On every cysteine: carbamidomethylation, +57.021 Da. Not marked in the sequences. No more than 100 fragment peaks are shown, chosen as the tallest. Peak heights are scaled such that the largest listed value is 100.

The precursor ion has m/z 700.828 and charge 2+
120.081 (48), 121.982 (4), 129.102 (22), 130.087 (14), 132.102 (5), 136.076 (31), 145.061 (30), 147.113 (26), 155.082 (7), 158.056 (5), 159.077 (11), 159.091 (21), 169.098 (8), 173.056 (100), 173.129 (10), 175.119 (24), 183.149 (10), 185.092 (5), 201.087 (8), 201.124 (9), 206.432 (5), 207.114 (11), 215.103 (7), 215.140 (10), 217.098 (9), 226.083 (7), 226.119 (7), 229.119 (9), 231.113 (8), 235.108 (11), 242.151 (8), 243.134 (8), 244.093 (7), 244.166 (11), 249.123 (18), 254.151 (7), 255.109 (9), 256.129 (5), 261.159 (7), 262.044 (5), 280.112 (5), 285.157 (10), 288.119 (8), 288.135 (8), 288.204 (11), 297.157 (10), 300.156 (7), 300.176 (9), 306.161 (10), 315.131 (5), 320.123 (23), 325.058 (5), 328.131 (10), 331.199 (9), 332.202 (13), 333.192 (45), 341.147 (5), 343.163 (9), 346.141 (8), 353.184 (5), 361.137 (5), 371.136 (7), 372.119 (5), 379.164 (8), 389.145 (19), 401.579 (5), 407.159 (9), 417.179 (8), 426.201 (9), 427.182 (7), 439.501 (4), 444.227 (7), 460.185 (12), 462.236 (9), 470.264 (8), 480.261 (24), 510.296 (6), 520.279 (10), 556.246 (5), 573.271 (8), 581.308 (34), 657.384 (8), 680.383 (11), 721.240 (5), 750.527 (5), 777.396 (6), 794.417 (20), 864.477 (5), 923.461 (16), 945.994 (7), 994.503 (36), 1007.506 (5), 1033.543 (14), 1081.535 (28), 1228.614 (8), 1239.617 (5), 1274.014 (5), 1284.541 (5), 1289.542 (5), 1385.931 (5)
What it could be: {"[+43.0058]-EFSAENVTFWK": "99%"}
Mods: carbamylation on the N-terminus | Monoisotopic mass: 1399.6408 Da | Protein's organism: Homo sapiens | Neutral mass: 1399.641 Da
Fragment assignments:
* 120.081 = imm(F)
* 129.102 = y1-H2O
* 130.087 = y1-NH3
* 145.061 = a1
* 147.113 = y1
* 159.077 = internal-SA
* 159.091 = imm(W)
* 173.056 = b1
* 173.129 = internal-VT-CO
* 201.087 = internal-AE
* 201.124 = internal-VT
* 207.114 = internal-FS-CO
* 217.098 = internal-FS-H2O
* 226.083 = internal-EN-H2O
* 231.113 = internal-TF-H2O
* 235.108 = internal-FS
* 244.093 = internal-EN
* 249.123 = internal-TF
* 288.119 = internal-SAE
* 315.131 = internal-AEN
* 320.123 = b2
* 333.192 = y2
* 343.163 = internal-ENV
* 379.164 = a3
* 389.145 = b3-H2O
* 407.159 = b3
* 460.185 = b4-H2O
* 462.236 = y7++
* 480.261 = y3
* 581.308 = y4
* 680.383 = y5
* 777.396 = y6-NH3
* 794.417 = y6
* 923.461 = y7
* 994.503 = y8
* 1081.535 = y9
* 1228.614 = y10

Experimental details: The analysed material came from Homo sapiens. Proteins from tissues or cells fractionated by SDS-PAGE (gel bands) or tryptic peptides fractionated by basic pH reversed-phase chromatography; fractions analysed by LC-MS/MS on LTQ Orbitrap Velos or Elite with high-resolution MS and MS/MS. The sample: clinical group: histologically normal; time: adult; material: monocytes; extract: basic reversed-phase peptide fractionation; method: basic reversed-phase fractionation, LTQ Orbitrap Elite; fraction: 14. The digestion used trypsin. For these spectra the fragmentation method was HCD.